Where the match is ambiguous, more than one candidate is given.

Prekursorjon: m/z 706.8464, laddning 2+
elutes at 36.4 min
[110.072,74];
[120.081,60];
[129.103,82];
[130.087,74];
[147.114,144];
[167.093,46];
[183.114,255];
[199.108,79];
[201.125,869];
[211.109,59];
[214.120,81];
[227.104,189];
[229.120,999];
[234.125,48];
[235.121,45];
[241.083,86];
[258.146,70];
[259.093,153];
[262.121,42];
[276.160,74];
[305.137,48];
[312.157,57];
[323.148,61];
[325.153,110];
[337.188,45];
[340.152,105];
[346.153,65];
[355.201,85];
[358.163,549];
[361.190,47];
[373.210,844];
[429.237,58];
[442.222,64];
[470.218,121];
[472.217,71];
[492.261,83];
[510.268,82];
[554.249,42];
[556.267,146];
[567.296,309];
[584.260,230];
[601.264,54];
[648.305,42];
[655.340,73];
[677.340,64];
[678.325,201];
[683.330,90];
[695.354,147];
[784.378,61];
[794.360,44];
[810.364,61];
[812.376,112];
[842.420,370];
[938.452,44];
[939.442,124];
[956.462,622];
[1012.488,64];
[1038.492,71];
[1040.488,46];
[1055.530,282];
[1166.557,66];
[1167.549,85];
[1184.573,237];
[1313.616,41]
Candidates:
1. VEEVNFQGHPEK (0.99)
Mods: none; Formula: C62H93N17O21; Mass error: +3.6 ppm; Share of listed intensity explained: 83%; Backbone bonds with an ion: 11 of 11; Protein match: Calpain-8 (CAPN8, A6NHC0); Residues: 269-280; Taxon: Homo sapiens; Residues whose order the peaks leave open: none
Explained peaks:
| m/z | ion |
|---|---|
| 110.072 | imm H |
| 120.081 | imm F |
| 129.103 | y1-H2O+ |
| 130.087 | y1-NH3+ |
| 147.114 | y1+ |
| 199.108 | PE-CO internal |
| 201.125 | a2+ |
| 211.109 | b2-H2O+ |
| 214.120 | VN internal |
| 227.104 | PE internal |
| 229.120 | b2+ |
| 234.125 | NF-CO internal |
| 235.121 | HP internal |
| 241.083 | EE-H2O internal |
| 258.146 | y2-H2O+ |
| 259.093 | EE internal |
| 262.121 | NF internal |
| 276.160 | y2+ |
| 323.148 | QGH internal |
| 340.152 | b3-H2O+ |
| 355.201 | y3-H2O+ |
| 358.163 | b3+ |
| 361.190 | VNF internal |
| 373.210 | y3+ |
| 470.218 | y8-NH3++ |
| 492.261 | y4-H2O+ |
| 510.268 | y4+ |
| 554.249 | b5-NH3+ |
| 567.296 | y5+ |
| 648.305 | y11-H2O++ |
| 677.340 | y6-H2O+ |
| 678.325 | y6-NH3+ |
| 695.354 | y6+ |
| 842.420 | y7+ |
| 938.452 | y8-H2O+ |
| 939.442 | y8-NH3+ |
| 956.462 | y8+ |
| 1012.488 | a9+ |
| 1038.492 | y9-NH3+ |
| 1040.488 | b9+ |
| 1055.530 | y9+ |
| 1166.557 | y10-H2O+ |
| 1167.549 | y10-NH3+ |
| 1184.573 | y10+ |
| 1313.616 | y11+ |

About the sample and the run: The sample was prepared from Homo sapiens. Fragmentation = HCD.